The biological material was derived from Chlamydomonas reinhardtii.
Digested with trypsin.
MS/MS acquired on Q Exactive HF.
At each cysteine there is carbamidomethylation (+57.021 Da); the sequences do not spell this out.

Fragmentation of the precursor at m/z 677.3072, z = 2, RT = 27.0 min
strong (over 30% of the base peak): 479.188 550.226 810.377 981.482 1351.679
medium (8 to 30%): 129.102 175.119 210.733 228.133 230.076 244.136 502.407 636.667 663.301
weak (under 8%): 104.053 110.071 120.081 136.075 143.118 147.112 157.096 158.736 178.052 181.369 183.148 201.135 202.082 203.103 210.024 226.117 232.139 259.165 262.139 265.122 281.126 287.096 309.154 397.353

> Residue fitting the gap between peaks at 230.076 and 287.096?
The match is glycine (G): gap 57.020, residue mass 57.021.

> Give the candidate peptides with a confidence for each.
NDGSGIFLAGCDK (near certain)

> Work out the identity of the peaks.
147.11 y1, 262.14 y2, 479.19 y4, 550.23 y5, 663.30 y6, 810.38 y7, 230.08 b2, 287.10 b3, 129.10 y1-H2O, 202.08 a2, 120.08 immonium F

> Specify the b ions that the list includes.
b2 and b3.

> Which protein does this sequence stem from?
Uncharacterized protein (CHLRE_06g278097v5, A8J980), residues 80 to 92.

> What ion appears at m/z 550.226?
m/z: 550.226 | Ion: y5 | Description: the last 5 residues (AGCDK), charge 1+

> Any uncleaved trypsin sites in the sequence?
It has none.